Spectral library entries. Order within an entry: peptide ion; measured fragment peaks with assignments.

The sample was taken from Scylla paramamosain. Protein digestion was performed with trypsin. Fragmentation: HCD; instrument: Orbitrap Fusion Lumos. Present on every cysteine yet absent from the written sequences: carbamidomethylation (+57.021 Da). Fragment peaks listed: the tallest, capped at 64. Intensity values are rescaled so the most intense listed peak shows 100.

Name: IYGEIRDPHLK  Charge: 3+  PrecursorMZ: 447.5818
110.071 [28] <immonium H>; 115.087 [3]; 129.102 [17] <y1-H2O>; 130.086 [12] <y1-NH3>; 136.076 [87] <immonium Y>; 147.113 [21] <y1>; 150.066 [2]; 162.103 [3];
166.061 [17]; 187.071 [3]; 207.124 [20]; 217.109 [2]; 221.092 [8]; 223.155 [7]; 228.113 [7]; 235.119 [100];
242.186 [4] <y2-H2O>; 249.160 [24] <a2>; 251.150 [15]; 253.166 [5]; 260.197 [25] <y2>; 269.161 [3]; 272.136 [3]; 296.172 [3];
313.235 [7]; 332.164 [5]; 348.203 [14] <int. PHL>; 350.135 [12] <int. YGE>; 366.214 [5]; 368.193 [3]; 385.220 [17] <int. IRD>; 389.204 [41];
397.256 [16] <y3>; 403.202 [8]; 407.240 [4]; 413.696 [6]; 456.257 [8] <int. GEIR>; 470.736 [47]; 476.298 [4] <y4-H2O>; 484.733 [7];
494.309 [37] <y4>; 499.299 [20]; 514.262 [3] <int. EIRD>; 532.796 [3] <y9^2+>; 554.257 [3]; 571.284 [53]; 591.335 [7]; 619.321 [16];
628.342 [5]; 662.362 [40]; 668.337 [6]; 685.363 [8]; 716.337 [3]; 717.320 [5]; 734.347 [86]; 777.401 [15];
805.396 [14]; 831.400 [11]; 890.485 [3]; 936.490 [3]; 940.465 [16]; 968.460 [16]; 1053.549 [5]; 1064.587 [4] <y9>
Estimated confidence: confident